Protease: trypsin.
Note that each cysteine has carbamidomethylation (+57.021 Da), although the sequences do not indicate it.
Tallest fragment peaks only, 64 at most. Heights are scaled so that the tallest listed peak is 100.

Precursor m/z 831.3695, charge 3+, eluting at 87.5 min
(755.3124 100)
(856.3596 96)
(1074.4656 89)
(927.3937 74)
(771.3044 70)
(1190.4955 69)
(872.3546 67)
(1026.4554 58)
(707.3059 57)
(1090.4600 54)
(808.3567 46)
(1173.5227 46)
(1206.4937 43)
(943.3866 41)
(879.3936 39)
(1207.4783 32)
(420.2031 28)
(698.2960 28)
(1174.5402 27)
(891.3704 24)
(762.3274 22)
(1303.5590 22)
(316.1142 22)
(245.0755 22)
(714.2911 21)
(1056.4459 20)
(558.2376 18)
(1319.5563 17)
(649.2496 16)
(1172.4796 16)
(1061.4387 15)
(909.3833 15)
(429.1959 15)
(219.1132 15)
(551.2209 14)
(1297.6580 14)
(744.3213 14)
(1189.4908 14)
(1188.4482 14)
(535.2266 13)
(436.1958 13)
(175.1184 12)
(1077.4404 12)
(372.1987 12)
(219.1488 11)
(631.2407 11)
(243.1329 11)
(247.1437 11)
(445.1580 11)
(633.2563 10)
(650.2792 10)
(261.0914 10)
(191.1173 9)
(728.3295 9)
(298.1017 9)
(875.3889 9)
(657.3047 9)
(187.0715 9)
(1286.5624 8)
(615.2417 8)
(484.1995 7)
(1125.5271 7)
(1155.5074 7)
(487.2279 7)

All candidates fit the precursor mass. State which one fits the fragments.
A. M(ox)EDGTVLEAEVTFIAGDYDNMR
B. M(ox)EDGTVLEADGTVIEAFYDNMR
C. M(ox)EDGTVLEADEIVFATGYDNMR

Candidate C, M(ox)EDGTVLEADEIVFATGYDNMR.

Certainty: 99%
Peak assignments: y6 at 755.3124 | y7 at 856.3596 | y9 at 1074.4656 | y8 at 927.3937 | y10 at 1173.5227 | b11 at 1206.4937 | y3 at 420.2031 | y5 at 698.2960 | b8 at 891.3704 | b7 at 762.3274 | int EAD at 316.1142 | int ED at 245.0755 | y9-H2O at 1056.4459 | b12 at 1319.5563 | b6 at 649.2496 | y8-H2O at 909.3833 | int LEAD at 429.1959 | int FA at 219.1132 | b7-H2O at 744.3213 | y4 at 535.2266 | y1 at 175.1184 | b10 at 1077.4404 | int VF-CO at 219.1488 | b6-H2O at 631.2407 | int LE at 243.1329 | int VF at 247.1437 | int EADE at 445.1580 | int FA-CO at 191.1173 | int EAD-H2O at 298.1017 | int AD at 187.0715 | y10-H2O at 1155.5074